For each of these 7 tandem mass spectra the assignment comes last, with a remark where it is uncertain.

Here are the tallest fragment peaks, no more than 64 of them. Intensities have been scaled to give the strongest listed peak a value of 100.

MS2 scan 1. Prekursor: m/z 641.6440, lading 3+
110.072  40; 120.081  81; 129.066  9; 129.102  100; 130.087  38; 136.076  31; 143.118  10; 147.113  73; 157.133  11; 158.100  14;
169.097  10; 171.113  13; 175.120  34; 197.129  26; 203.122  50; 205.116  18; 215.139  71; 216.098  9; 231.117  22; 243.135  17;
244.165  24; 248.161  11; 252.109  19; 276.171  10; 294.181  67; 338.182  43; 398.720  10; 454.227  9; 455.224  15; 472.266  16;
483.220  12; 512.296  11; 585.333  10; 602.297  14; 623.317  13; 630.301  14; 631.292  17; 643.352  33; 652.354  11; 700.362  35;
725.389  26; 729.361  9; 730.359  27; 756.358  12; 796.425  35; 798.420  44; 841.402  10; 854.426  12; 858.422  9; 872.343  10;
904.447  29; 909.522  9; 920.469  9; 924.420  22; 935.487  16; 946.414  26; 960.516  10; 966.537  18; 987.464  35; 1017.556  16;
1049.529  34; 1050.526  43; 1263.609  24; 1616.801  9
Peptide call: EITGKDVEM[Oxidation]GFDLSHTK (90%)
Theoretical neutral mass: 1921.9091 Da | Explained intensity: 40%
Ions assigned:
110.072  40 imm. H; 120.081  81 imm. F; 129.066  9 ?; 129.102  100 y(1)-H2O; 130.087  38 y(1)-NH3; 136.076  31 ?; 143.118  10 ?; 147.113  73 y(1); 157.133  11 ?; 158.100  14 ?;
169.097  10 ?; 171.113  13 ?; 175.120  34 ?; 197.129  26 ?; 203.122  50 ?; 205.116  18 ?; 215.139  71 a(2); 216.098  9 ?; 231.117  22 ?; 243.135  17 b(2);
244.165  24 ?; 248.161  11 y(2); 252.109  19 ?; 276.171  10 ?; 294.181  67 ?; 338.182  43 int LSH; 398.720  10 ?; 454.227  9 ?; 455.224  15 y(4)-NH3; 472.266  16 ?;
483.220  12 ?; 512.296  11 ?; 585.333  10 y(5); 602.297  14 ?; 623.317  13 ?; 630.301  14 ?; 631.292  17 y(11)-H2O^2; 643.352  33 ?; 652.354  11 ?; 700.362  35 y(6);
725.389  26 b(7)-H2O; 729.361  9 ?; 730.359  27 ?; 756.358  12 ?; 796.425  35 ?; 798.420  44 ?; 841.402  10 ?; 854.426  12 b(8)-H2O; 858.422  9 ?; 872.343  10 ?;
904.447  29 y(8); 909.522  9 ?; 920.469  9 ?; 924.420  22 ?; 935.487  16 ?; 946.414  26 ?; 960.516  10 ?; 966.537  18 ?; 987.464  35 ?; 1017.556  16 ?;
1049.529  34 ?; 1050.526  43 ?; 1263.609  24 ?; 1616.801  9 y(15)-CH4SO

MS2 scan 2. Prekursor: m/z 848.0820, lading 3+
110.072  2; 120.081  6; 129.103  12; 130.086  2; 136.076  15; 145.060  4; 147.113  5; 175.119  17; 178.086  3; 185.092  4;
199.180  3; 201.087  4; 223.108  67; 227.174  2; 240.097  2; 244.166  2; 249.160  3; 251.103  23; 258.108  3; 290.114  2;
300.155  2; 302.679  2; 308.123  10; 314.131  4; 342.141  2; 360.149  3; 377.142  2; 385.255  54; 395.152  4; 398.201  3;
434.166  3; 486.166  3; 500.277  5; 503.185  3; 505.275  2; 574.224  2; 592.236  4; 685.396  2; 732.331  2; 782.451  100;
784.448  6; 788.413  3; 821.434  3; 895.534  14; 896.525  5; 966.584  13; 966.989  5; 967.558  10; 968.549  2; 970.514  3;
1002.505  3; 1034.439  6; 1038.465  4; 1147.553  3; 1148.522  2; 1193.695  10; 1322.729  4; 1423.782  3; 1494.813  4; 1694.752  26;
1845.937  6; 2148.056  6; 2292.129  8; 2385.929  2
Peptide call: SYGSGSASGFM[Oxidation]ATENLALPGKDPIR (99%)
Theoretical neutral mass: 2541.2170 Da | Explained intensity: 74%
Ions assigned:
110.072  2 ?; 120.081  6 imm. F; 129.103  12 ?; 130.086  2 ?; 136.076  15 imm. Y; 145.060  4 int GS; 147.113  5 ?; 175.119  17 y(1); 178.086  3 ?; 185.092  4 ?;
199.180  3 ?; 201.087  4 ?; 223.108  67 a(2); 227.174  2 ?; 240.097  2 ?; 244.166  2 ?; 249.160  3 ?; 251.103  23 b(2); 258.108  3 ?; 290.114  2 b(3)-H2O;
300.155  2 ?; 302.679  2 ?; 308.123  10 b(3); 314.131  4 ?; 342.141  2 ?; 360.149  3 ?; 377.142  2 b(4)-H2O; 385.255  54 y(3); 395.152  4 b(4); 398.201  3 int PGKD;
434.166  3 b(5)-H2O; 486.166  3 ?; 500.277  5 y(4); 503.185  3 ?; 505.275  2 ?; 574.224  2 ?; 592.236  4 b(7)-H2O; 685.396  2 y(6); 732.331  2 ?; 782.451  100 y(7);
784.448  6 ?; 788.413  3 ?; 821.434  3 y(15)^2; 895.534  14 y(8); 896.525  5 ?; 966.584  13 y(9); 966.989  5 y(18)^2; 967.558  10 ?; 968.549  2 ?; 970.514  3 y(19)-CH4SO^2;
1002.505  3 y(19)^2; 1034.439  6 ?; 1038.465  4 ?; 1147.553  3 ?; 1148.522  2 ?; 1193.695  10 y(11); 1322.729  4 y(12); 1423.782  3 y(13); 1494.813  4 y(14); 1694.752  26 ?;
1845.937  6 y(17); 2148.056  6 y(21); 2292.129  8 y(23); 2385.929  2 ?

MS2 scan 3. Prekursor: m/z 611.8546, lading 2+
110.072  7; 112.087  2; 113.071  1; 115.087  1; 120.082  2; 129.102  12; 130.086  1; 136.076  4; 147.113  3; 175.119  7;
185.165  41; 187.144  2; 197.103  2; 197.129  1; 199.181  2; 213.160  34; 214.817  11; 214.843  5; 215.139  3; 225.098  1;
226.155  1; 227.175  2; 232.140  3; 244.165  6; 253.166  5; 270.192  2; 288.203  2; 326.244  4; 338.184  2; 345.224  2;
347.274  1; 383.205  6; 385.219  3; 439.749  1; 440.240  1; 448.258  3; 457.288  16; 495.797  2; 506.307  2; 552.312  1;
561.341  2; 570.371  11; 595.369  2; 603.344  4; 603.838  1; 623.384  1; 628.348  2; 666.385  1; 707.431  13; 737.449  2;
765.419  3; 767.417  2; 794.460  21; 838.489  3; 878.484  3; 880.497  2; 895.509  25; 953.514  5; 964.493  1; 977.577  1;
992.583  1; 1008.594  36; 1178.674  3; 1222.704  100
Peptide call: IRDTAAHLIGR (90%)
Theoretical neutral mass: 1221.6942 Da | Explained intensity: 35%
Ions assigned:
110.072  7 imm. H; 112.087  2 imm. R-NH3; 113.071  1 ?; 115.087  1 ?; 120.082  2 ?; 129.102  12 ?; 130.086  1 ?; 136.076  4 ?; 147.113  3 ?; 175.119  7 y(1);
185.165  41 ?; 187.144  2 ?; 197.103  2 ?; 197.129  1 ?; 199.181  2 ?; 213.160  34 ?; 214.817  11 ?; 214.843  5 ?; 215.139  3 ?; 225.098  1 ?;
226.155  1 ?; 227.175  2 ?; 232.140  3 y(2); 244.165  6 ?; 253.166  5 b(2)-NH3; 270.192  2 b(2); 288.203  2 ?; 326.244  4 ?; 338.184  2 ?; 345.224  2 y(3);
347.274  1 ?; 383.205  6 b(7)^2; 385.219  3 b(3); 439.749  1 b(8)^2; 440.240  1 ?; 448.258  3 ?; 457.288  16 ?; 495.797  2 ?; 506.307  2 ?; 552.312  1 ?;
561.341  2 ?; 570.371  11 ?; 595.369  2 y(5); 603.344  4 precursor-NH3^2; 603.838  1 ?; 623.384  1 ?; 628.348  2 b(6); 666.385  1 ?; 707.431  13 ?; 737.449  2 y(7);
765.419  3 ?; 767.417  2 ?; 794.460  21 ?; 838.489  3 y(8); 878.484  3 b(8); 880.497  2 ?; 895.509  25 ?; 953.514  5 y(9); 964.493  1 ?; 977.577  1 ?;
992.583  1 ?; 1008.594  36 ?; 1178.674  3 ?; 1222.704  100 precursor

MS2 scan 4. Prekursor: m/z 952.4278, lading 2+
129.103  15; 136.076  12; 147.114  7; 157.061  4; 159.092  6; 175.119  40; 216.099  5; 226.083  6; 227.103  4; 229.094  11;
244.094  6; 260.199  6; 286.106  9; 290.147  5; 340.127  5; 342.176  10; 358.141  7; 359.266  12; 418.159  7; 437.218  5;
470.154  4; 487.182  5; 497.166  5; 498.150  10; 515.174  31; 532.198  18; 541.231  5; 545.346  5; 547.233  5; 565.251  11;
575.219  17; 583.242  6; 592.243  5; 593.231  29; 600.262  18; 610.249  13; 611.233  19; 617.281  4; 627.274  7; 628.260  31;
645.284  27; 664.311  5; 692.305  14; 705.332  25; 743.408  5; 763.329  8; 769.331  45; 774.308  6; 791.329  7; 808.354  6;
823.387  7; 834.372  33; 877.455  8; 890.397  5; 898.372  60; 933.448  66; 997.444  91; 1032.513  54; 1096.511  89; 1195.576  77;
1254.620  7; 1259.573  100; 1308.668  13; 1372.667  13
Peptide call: SSENNLYVVEGM[Oxidation]QFDR (99%)
Theoretical neutral mass: 1902.8418 Da | Explained intensity: 76%
Ions assigned:
129.103  15 ?; 136.076  12 imm. Y; 147.114  7 ?; 157.061  4 b(2)-H2O; 159.092  6 ?; 175.119  40 y(1); 216.099  5 int EN-CO; 226.083  6 int EN-H2O; 227.103  4 ?; 229.094  11 int NN;
244.094  6 int EN; 260.199  6 ?; 286.106  9 b(3)-H2O; 290.147  5 y(2); 340.127  5 ?; 342.176  10 int NNL; 358.141  7 ?; 359.266  12 ?; 418.159  7 b(4); 437.218  5 y(3);
470.154  4 ?; 487.182  5 ?; 497.166  5 ?; 498.150  10 ?; 515.174  31 b(5)-NH3; 532.198  18 b(5); 541.231  5 ?; 545.346  5 ?; 547.233  5 ?; 565.251  11 ?;
575.219  17 ?; 583.242  6 ?; 592.243  5 ?; 593.231  29 ?; 600.262  18 ?; 610.249  13 ?; 611.233  19 ?; 617.281  4 ?; 627.274  7 b(6)-H2O; 628.260  31 b(6)-NH3;
645.284  27 b(6); 664.311  5 ?; 692.305  14 ?; 705.332  25 y(6)-CH4SO; 743.408  5 ?; 763.329  8 ?; 769.331  45 y(6); 774.308  6 ?; 791.329  7 b(7)-NH3; 808.354  6 b(7);
823.387  7 ?; 834.372  33 y(7)-CH4SO; 877.455  8 ?; 890.397  5 b(8)-NH3; 898.372  60 y(7); 933.448  66 y(8)-CH4SO; 997.444  91 y(8); 1032.513  54 y(9)-CH4SO; 1096.511  89 y(9); 1195.576  77 y(10)-CH4SO;
1254.620  7 ?; 1259.573  100 y(10); 1308.668  13 y(11)-CH4SO; 1372.667  13 y(11)

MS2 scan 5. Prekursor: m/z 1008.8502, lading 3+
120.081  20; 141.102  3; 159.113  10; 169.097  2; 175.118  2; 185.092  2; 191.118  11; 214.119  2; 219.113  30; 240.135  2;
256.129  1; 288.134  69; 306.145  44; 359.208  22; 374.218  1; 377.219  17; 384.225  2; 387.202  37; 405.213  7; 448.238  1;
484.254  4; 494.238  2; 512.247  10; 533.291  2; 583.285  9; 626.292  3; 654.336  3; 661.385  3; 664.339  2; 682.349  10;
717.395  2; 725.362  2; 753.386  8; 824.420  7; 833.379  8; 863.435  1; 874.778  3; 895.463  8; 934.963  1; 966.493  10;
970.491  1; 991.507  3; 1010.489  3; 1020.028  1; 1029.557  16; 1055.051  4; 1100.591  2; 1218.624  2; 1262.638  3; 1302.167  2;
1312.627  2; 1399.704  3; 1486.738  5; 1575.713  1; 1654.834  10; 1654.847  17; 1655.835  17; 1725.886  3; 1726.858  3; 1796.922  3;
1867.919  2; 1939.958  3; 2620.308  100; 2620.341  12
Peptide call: FASVPSGGGGVAVAAAAPASGGGGAAPAAEKKEEK (90%)
Theoretical neutral mass: 3023.5312 Da | Explained intensity: 56%
Ions assigned:
120.081  20 imm. F; 141.102  3 int AP-CO; 159.113  10 ?; 169.097  2 int AP; 175.118  2 ?; 185.092  2 int PS; 191.118  11 a(2); 214.119  2 int GGV; 219.113  30 b(2); 240.135  2 int AAP;
256.129  1 int PAS; 288.134  69 b(3)-H2O; 306.145  44 b(3); 359.208  22 ?; 374.218  1 ?; 377.219  17 a(4); 384.225  2 ?; 387.202  37 b(4)-H2O; 405.213  7 b(4); 448.238  1 ?;
484.254  4 b(5)-H2O; 494.238  2 ?; 512.247  10 ?; 533.291  2 y(4); 583.285  9 ?; 626.292  3 ?; 654.336  3 ?; 661.385  3 y(5); 664.339  2 ?; 682.349  10 ?;
717.395  2 ?; 725.362  2 ?; 753.386  8 ?; 824.420  7 ?; 833.379  8 ?; 863.435  1 y(19)^2; 874.778  3 ?; 895.463  8 ?; 934.963  1 ?; 966.493  10 ?;
970.491  1 ?; 991.507  3 ?; 1010.489  3 ?; 1020.028  1 ?; 1029.557  16 y(9); 1055.051  4 y(24)^2; 1100.591  2 y(10); 1218.624  2 y(29)^2; 1262.638  3 ?; 1302.167  2 b(32)-NH3^2;
1312.627  2 ?; 1399.704  3 y(15); 1486.738  5 y(16); 1575.713  1 ?; 1654.834  10 y(18); 1654.847  17 ?; 1655.835  17 y(18)+i; 1725.886  3 y(19); 1726.858  3 ?; 1796.922  3 b(23);
1867.919  2 y(21); 1939.958  3 ?; 2620.308  100 ?; 2620.341  12 b(32)

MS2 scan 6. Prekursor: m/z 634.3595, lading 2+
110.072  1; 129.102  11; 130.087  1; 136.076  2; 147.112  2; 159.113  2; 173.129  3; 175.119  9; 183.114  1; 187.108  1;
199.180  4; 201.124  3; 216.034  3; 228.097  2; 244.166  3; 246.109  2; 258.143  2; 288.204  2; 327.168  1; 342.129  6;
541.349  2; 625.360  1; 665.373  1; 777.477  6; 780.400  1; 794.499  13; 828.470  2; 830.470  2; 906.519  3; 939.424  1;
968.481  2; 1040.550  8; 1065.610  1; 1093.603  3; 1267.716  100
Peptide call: SGTVEPRPGVLR (90%)
Theoretical neutral mass: 1266.7044 Da | Explained intensity: 69%
Ions assigned:
110.072  1 ?; 129.102  11 ?; 130.087  1 ?; 136.076  2 ?; 147.112  2 ?; 159.113  2 ?; 173.129  3 ?; 175.119  9 y(1); 183.114  1 ?; 187.108  1 ?;
199.180  4 ?; 201.124  3 ?; 216.034  3 ?; 228.097  2 b(3)-H2O; 244.166  3 ?; 246.109  2 b(3); 258.143  2 ?; 288.204  2 y(2); 327.168  1 b(4)-H2O; 342.129  6 ?;
541.349  2 y(5); 625.360  1 precursor-H2O^2; 665.373  1 ?; 777.477  6 y(7)-NH3; 780.400  1 ?; 794.499  13 y(7); 828.470  2 ?; 830.470  2 ?; 906.519  3 y(8)-NH3; 939.424  1 ?;
968.481  2 ?; 1040.550  8 ?; 1065.610  1 a(11); 1093.603  3 b(11); 1267.716  100 precursor

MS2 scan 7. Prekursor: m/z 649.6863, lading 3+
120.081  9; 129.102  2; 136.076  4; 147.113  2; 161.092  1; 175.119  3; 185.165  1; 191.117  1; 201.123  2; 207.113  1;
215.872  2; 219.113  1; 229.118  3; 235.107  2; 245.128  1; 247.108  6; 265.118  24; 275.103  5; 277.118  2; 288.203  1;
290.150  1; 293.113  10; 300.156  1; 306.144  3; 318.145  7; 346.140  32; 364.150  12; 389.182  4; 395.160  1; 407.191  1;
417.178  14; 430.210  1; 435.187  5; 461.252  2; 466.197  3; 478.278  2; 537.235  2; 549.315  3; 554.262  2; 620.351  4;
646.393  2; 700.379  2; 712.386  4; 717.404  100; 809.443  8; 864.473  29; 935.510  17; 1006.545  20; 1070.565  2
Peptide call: VLQNDIDLLNPPPELEK (60%)
Ions assigned:
120.081  9 ?; 129.102  2 y(1)-H2O; 136.076  4 ?; 147.113  2 y(1); 161.092  1 ?; 175.119  3 ?; 185.165  1 a(2); 191.117  1 ?; 201.123  2 ?; 207.113  1 ?;
215.872  2 ?; 219.113  1 ?; 229.118  3 ?; 235.107  2 ?; 245.128  1 ?; 247.108  6 ?; 265.118  24 ?; 275.103  5 ?; 277.118  2 ?; 288.203  1 ?;
290.150  1 ?; 293.113  10 ?; 300.156  1 ?; 306.144  3 ?; 318.145  7 ?; 346.140  32 ?; 364.150  12 ?; 389.182  4 ?; 395.160  1 ?; 407.191  1 ?;
417.178  14 ?; 430.210  1 ?; 435.187  5 ?; 461.252  2 ?; 466.197  3 ?; 478.278  2 ?; 537.235  2 ?; 549.315  3 ?; 554.262  2 ?; 620.351  4 ?;
646.393  2 ?; 700.379  2 ?; 712.386  4 y(6); 717.404  100 ?; 809.443  8 y(7); 864.473  29 ?; 935.510  17 ?; 1006.545  20 b(9)-H2O; 1070.565  2 ?

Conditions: Sample species: Brachypodium distachyon. The protein sample was treated with trypsin for digestion. The spectra were recorded on Q Exactive HF. Processing: isotope clusters collapsed and converted to charge 1; other peaks left as measured.